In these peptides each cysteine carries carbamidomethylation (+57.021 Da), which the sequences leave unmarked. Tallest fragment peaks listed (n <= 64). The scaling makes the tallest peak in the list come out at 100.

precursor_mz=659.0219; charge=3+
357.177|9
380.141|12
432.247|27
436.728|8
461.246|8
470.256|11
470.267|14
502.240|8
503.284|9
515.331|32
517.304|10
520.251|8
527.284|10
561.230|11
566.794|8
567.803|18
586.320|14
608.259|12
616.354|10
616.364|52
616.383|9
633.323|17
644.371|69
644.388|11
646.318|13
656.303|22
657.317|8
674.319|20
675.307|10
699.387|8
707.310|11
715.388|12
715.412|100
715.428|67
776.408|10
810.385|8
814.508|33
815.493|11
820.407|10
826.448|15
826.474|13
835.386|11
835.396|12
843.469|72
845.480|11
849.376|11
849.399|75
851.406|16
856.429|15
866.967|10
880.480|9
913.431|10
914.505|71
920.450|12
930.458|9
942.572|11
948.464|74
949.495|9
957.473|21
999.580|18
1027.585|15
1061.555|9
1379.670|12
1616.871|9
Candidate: IQLDYTDVLAQAEQLVR (almost certain, 99%)
PTMs: none
Chemical formula: C87H143N23O29
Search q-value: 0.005
From protein: Trigger factor (D1631_06480, A0A3M7LB21)
Taxon: Chryseobacterium nematophagum
Measured neutral mass: 1974.044 Da
Peptide ends: one end was not made by the enzyme
Order not shown by the fragments: I1-D4, T6-D7, Q14-R17
Annotation: 357.177 = internal QLD | 470.256 = b4 | 515.331 = y4 | 633.323 = b5 | 644.371 = y5 | 715.412 = y6 | 826.448 = y7-NH3 | 843.469 = y7 | 849.399 = b7 | 914.505 = y8 | 930.458 = b8-H2O | 948.464 = b8 | 1027.585 = y9 | 1061.555 = b9

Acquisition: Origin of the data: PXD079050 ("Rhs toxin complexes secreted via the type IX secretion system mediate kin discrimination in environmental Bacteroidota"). Organism of origin: Chryseobacterium nematophagum. Protein cleavage by trypsin. Instrument of acquisition: timsTOF HT.